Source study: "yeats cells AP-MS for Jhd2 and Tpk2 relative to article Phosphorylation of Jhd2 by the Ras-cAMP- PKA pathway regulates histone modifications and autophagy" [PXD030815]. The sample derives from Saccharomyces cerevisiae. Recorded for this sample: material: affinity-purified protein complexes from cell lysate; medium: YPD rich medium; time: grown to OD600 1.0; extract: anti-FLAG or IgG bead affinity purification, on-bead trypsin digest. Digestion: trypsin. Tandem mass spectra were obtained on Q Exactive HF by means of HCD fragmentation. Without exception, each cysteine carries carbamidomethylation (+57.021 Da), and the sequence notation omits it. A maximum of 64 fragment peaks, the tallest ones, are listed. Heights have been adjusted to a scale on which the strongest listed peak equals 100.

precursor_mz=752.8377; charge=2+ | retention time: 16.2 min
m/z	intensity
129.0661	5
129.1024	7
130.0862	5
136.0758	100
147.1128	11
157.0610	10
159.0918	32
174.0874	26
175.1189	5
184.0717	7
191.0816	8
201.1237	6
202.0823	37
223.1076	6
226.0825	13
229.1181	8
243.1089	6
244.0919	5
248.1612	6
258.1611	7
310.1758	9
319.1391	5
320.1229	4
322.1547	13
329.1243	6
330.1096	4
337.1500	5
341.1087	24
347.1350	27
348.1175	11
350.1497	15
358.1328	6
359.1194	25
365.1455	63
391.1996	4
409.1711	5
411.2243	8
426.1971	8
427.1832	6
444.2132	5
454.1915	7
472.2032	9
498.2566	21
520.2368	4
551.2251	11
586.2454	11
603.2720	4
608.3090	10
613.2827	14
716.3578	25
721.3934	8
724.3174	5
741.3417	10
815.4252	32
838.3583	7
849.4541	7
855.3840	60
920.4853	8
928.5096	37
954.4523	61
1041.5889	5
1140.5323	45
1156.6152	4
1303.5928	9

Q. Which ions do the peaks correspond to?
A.
129.1024,y1-H2O+
130.0862,y1-NH3+
136.0758,imm. Y
147.1128,y1+
159.0918,imm. W
174.0874,a2+
184.0717,b2-H2O+
202.0823,b2+
243.1089,NQ internal
244.0919,QD internal
310.1758,y2+
322.1547,YW-CO internal
337.1500,a3+
347.1350,b3-H2O+
348.1175,b3-NH3+
350.1497,YW internal
358.1328,NQD internal
365.1455,b3+
411.2243,y3+
498.2566,y4+
551.2251,b4+
613.2827,y5+
724.3174,y6-NH3+
741.3417,y6+
838.3583,y7-NH3+
855.3840,y7+
954.4523,y8+
1140.5323,y9+
1303.5928,y10+

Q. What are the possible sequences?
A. NSYWVNQDSTYK
Reliability: 99%

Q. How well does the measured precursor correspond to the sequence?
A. The computed m/z is 752.8388; the error is therefore -1.4 ppm.

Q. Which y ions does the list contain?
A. y1, y2, y3, y4, y5, y6, y7, y8, y9 and y10.

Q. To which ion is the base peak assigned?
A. The peak at m/z 136.0758 belongs to imm. Y, i.e. the immonium ion of tyrosine.